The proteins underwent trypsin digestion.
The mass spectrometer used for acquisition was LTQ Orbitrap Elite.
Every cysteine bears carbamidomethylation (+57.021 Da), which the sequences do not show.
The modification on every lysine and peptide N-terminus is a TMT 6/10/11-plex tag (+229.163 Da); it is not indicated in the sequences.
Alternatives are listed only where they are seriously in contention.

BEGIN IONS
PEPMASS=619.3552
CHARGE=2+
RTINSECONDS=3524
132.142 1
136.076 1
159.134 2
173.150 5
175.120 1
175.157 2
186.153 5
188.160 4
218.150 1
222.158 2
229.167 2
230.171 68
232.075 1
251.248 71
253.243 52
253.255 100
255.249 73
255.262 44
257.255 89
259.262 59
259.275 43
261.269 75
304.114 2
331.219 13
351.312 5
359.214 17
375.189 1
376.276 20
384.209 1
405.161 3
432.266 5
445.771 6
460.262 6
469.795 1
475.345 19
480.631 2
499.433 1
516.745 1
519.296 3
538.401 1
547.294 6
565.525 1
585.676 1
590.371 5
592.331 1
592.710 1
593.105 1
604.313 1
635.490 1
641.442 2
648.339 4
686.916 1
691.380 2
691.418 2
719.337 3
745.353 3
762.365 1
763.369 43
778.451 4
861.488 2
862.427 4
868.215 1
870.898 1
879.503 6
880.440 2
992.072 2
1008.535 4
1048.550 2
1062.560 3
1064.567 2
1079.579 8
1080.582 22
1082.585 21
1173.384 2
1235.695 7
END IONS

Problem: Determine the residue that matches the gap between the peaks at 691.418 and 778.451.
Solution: The separation is 87.033, consistent with serine (S) at residue mass 87.032.

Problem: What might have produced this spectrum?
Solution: ETSTDVK - 99%

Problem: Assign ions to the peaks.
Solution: 230.171 [cleaved tag], 763.369 [b5], 376.276 [y1], 475.345 [y2], 359.214 [b1], 331.219 [a1], 547.294 [b3], 879.503 [y6], 460.262 [b2], 432.266 [a2], 590.371 [y3], 648.339 [b4], 778.451 [y5], 519.296 [a3], 745.353 [b5-H2O], 691.418 [y4], 861.488 [y6-H2O]